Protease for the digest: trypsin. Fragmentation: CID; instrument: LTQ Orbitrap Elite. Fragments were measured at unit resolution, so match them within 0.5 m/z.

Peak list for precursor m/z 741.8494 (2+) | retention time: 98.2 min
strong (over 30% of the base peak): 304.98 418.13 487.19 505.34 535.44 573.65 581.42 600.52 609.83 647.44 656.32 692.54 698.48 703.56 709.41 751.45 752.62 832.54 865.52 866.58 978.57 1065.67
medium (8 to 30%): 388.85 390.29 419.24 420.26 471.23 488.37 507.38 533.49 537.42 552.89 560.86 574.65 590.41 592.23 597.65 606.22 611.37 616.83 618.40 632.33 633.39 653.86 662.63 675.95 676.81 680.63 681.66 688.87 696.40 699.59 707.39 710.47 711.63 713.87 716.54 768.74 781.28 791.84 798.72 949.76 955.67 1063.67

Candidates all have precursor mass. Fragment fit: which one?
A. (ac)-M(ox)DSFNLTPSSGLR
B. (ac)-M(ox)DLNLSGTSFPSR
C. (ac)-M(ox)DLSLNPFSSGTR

Result: C, (ac)-M(ox)DLSLNPFSSGTR. Counting the matched b and y ions gives 3 for A, 7 for B and 14 for C.

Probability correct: 0.99
Ions assigned:
865.52 → y8
751.45 → y7
418.13 → b3
1065.67 → y10
978.57 → y9
752.62 → y7 isotope
487.19 → b4-H2O
505.34 → b4
647.44 → y12++
304.98 → b2
866.58 → y8 isotope
419.24 → b3 isotope
618.40 → b5
533.49 → y10++
1063.67 → b9
390.29 → a3
507.38 → y5